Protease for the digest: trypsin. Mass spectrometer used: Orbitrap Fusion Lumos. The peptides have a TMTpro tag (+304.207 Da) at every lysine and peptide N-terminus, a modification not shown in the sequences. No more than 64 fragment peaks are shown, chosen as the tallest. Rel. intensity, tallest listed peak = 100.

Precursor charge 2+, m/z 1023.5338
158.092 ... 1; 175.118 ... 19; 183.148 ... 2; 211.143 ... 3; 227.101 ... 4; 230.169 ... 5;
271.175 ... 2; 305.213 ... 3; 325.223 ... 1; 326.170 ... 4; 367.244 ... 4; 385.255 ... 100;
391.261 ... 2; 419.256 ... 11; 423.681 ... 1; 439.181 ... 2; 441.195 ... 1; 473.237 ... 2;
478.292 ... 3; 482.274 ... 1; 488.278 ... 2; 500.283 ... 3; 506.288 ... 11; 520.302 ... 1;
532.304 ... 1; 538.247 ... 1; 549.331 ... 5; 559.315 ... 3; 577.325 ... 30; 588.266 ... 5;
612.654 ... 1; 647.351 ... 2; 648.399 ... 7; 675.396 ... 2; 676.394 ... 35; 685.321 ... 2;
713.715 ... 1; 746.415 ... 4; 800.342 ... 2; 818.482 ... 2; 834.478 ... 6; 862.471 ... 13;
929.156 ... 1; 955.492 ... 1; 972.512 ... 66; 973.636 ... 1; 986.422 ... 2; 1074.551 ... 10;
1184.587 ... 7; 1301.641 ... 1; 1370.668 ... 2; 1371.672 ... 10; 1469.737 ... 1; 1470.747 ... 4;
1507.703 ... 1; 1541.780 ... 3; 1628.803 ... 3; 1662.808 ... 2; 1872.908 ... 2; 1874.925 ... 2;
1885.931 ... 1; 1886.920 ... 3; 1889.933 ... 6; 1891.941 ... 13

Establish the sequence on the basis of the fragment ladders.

Precursor (2+) at m/z 1023.5338: neutral mass 2045.053 Da.

y series from the C-terminal end, starting value H2O + H+ (19.018):
y1 175.118: +156.100 = R
y3 385.255: +210.137 = tentatively L/I + P, order unknown
y4 500.283: +115.028 = D
y5 647.351: +147.068 = F
y6 746.415: +99.064 = V
y8 972.512: +226.097 = tentatively E + P, order unknown
y10 1184.587: +212.075 = tentatively D + P, order unknown
y11 1370.668: +186.081 = W
y12 1469.737: +99.069 = V
Difference between MH+ and the last y ion: 576.32 = residues left unassigned

b series from the N-terminal end, starting value H+ (1.007):
b1 419.256: +418.249 = N with the terminal +304.21
b2 506.288: +87.032 = S
b3 577.325: +71.037 = A
b4 676.394: +99.069 = V
b5 862.471: +186.077 = W
b7 1074.551: +212.080 = tentatively D + P, order unknown

Sequence with mass gaps: NSAVW(212.080 Da)(226.097 Da)VFD(210.137 Da)R.

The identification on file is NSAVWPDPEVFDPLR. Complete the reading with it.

The gap of 212.080 is PD, calculated 212.080.
The gap of 226.097 is PE, calculated 226.095.
The gap of 210.137 is PL, calculated 210.137.
Calculated mass 2045.054 Da; observed 2045.053 Da.

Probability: 99%
Peak identities:
m/z 158.092: y1-NH3
m/z 175.118: y1
m/z 183.148: internal PL-CO
m/z 211.143: internal PL
m/z 227.101: internal PE
m/z 271.175: y2-NH3
m/z 305.213: cleaved tag
m/z 326.170: internal PEV
m/z 367.244: y3-H2O
m/z 385.255: y3
m/z 391.261: a1
m/z 419.256: b1
m/z 439.181: internal PDPE
m/z 441.195: internal DPEV
m/z 473.237: internal PEVF
m/z 478.292: a2
m/z 482.274: y4-H2O
m/z 488.278: b2-H2O
m/z 500.283: y4
m/z 506.288: b2
m/z 538.247: internal PDPEV
m/z 549.331: a3
m/z 559.315: b3-H2O
m/z 577.325: b3
m/z 588.266: internal PEVFD
m/z 647.351: y5
m/z 648.399: a4
m/z 676.394: b4
m/z 685.321: internal PDPEVF
m/z 746.415: y6
m/z 834.478: a5
m/z 862.471: b5
m/z 955.492: y8-NH3
m/z 972.512: y8
m/z 1074.551: b7
m/z 1184.587: y10
m/z 1370.668: y11
m/z 1469.737: y12